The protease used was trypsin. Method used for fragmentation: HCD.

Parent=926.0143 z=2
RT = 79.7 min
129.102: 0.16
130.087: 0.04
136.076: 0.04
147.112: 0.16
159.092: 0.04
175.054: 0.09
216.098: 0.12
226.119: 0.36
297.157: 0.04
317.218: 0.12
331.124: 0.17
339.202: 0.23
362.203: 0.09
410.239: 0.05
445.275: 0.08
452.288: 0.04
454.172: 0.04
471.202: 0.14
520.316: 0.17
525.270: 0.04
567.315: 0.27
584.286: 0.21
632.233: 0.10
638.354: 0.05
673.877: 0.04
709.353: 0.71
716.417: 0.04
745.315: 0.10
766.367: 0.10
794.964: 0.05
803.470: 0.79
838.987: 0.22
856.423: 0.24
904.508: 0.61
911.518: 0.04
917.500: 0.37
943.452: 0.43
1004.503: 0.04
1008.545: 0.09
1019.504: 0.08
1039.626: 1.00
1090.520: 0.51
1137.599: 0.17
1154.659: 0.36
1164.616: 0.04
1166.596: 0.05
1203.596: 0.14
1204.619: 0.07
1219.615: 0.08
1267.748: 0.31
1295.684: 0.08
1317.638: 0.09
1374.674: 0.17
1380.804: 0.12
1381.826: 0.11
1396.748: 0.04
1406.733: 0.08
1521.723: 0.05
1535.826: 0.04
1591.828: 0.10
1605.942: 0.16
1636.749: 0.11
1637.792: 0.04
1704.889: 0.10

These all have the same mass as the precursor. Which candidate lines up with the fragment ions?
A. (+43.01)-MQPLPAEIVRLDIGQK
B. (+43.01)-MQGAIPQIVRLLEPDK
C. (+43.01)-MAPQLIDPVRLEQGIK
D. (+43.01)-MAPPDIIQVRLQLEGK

(C)
The matched b and y ions number 6 for A, 5 for B, 18 for C and 7 for D.

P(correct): 99%
Fragment assignments: y1-H2O at 129.102, y1-NH3 at 130.087, y1 at 147.112, b1 at 175.054, PQ internal at 226.119, APQ internal at 297.157, y3 at 317.218, PQL internal at 339.202, APQL internal at 410.239, y4 at 445.275, PQLI internal at 452.288, b4-NH3 at 454.172, b4 at 471.202, y9++ at 520.316, PQLID internal at 567.315, b5 at 584.286, y14-NH3++ at 794.964, y14++ at 803.470, y15++ at 838.987, precursor-NH3++ at 917.500, y9 at 1039.626, y10 at 1154.659, b10 at 1164.616, y11 at 1267.748, y12 at 1380.804, b12 at 1406.733, b14 at 1591.828, y14 at 1605.942, b15 at 1704.889